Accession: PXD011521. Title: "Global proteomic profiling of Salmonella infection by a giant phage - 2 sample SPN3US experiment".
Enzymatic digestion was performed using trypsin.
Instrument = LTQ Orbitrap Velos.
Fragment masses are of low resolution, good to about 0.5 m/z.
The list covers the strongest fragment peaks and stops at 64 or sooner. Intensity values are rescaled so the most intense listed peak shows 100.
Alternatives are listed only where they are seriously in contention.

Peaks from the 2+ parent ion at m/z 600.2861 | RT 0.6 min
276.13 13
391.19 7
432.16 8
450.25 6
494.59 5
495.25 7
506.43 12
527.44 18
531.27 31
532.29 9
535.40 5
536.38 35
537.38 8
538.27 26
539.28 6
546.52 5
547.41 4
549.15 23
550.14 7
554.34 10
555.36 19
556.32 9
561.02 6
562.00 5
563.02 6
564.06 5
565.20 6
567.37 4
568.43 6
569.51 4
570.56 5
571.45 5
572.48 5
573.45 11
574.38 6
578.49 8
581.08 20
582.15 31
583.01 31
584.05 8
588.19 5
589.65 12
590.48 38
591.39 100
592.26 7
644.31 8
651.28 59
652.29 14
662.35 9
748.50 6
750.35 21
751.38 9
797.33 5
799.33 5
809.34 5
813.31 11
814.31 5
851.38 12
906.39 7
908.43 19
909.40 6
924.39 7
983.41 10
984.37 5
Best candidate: GAYGTVIM(+15.99)DTR (secure)
Modifications: oxidation on M8
Formula: C50H82N14O18S
Theoretical neutral mass: 1198.5652 Da
Intensity explained: 54%
Cleavages seen: 8 of 10
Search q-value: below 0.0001
Explained peaks:
y(2) 276.13
y(3) 391.19
b(5)-18 432.16
b(5) 450.25
b(6)-18 531.27
b(6)-18 isotope 532.29
y(9)(2+) 536.38
y(4) 538.27
y(4) isotope 539.28
b(6) 549.15
b(6) isotope 550.14
p-18(2+) 591.39
b(7)-18 644.31
y(5) 651.28
y(5) isotope 652.29
b(7) 662.35
y(6) 750.35
y(6) isotope 751.38
b(8) 809.34
y(7) 851.38
b(9)-18 906.39
y(8) 908.43
y(8) isotope 909.40
b(9) 924.39